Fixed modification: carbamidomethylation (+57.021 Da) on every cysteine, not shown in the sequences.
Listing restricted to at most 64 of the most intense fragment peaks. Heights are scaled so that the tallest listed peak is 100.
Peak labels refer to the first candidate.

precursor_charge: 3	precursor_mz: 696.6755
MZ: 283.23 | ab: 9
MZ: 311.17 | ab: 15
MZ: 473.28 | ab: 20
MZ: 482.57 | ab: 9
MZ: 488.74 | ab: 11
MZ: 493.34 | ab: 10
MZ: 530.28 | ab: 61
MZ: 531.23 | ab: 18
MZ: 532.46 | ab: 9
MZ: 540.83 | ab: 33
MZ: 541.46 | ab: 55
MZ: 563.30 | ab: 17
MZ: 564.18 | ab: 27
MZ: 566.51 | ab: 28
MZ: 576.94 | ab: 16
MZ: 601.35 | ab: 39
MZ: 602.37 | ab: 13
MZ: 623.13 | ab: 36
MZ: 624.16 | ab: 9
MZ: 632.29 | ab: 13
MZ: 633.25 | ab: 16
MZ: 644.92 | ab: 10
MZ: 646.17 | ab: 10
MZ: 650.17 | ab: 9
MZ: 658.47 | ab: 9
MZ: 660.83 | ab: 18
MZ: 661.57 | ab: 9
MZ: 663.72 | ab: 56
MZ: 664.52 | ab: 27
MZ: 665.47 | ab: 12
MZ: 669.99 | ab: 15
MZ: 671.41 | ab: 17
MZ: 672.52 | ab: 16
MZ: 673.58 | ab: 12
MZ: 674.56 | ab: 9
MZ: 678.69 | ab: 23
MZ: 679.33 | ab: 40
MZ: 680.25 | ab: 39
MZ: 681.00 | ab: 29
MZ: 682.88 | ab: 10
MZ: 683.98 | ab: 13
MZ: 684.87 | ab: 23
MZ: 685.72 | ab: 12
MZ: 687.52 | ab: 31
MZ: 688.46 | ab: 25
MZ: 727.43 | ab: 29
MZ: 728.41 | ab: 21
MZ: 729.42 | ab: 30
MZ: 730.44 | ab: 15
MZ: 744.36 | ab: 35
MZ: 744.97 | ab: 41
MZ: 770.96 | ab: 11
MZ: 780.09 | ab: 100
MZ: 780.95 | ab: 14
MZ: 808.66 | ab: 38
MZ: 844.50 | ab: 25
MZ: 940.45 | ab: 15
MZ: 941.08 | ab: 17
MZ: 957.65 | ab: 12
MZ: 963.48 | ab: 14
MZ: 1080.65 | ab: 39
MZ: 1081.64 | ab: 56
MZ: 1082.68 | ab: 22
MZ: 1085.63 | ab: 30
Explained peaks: y5 at 473.28; y6 +G at 530.28; y7 +A at 601.35; y9 +GA at 729.42; y10 +D at 844.50; y13^2 +PAL at 563.30; b9 at 963.48; b9^2 at 482.57; b11^2 +PA at 566.51; b12^2 +L at 623.13; b15^2 +DGA at 744.36; b16^2 +A at 780.09; b17^2 +G at 808.66; y20^2 or y11-NH3 at 940.45; b21^2 or y11 at 957.65; y6+i at 531.23; y7+i at 602.37; y9+i at 730.44
Best hit: AHEAKPAEEPALDGAAGPSGGR [high]
Calculated monoisotopic mass: 2087.0032 Da
Mass error: +0.7 ppm
Share of listed intensity explained: 35%
Bonds covered: 7 of 21
Neutral mass: 2087.005 Da
Order not shown by the fragments: A1-E9, P10-A11, G14-A15, P18-R22

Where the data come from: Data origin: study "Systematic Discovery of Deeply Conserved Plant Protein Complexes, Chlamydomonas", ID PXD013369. The material is from Chlamydomonas reinhardtii. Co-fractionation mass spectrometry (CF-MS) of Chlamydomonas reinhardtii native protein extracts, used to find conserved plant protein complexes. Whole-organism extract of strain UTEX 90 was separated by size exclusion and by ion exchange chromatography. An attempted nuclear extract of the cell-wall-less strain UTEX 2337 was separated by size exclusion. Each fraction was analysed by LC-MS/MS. The sample: run type: fraction series; strain: UTEX 2337 (cell wall-less); material: whole cells; extract: nuclear extract (CelLytic PN kit); method: size exclusion fractionation (BioSep-SEC-s4000), Orbitrap Fusion; fraction: 27. Proteolysis was carried out with trypsin. Expect fragment mass errors of up to 0.5 m/z.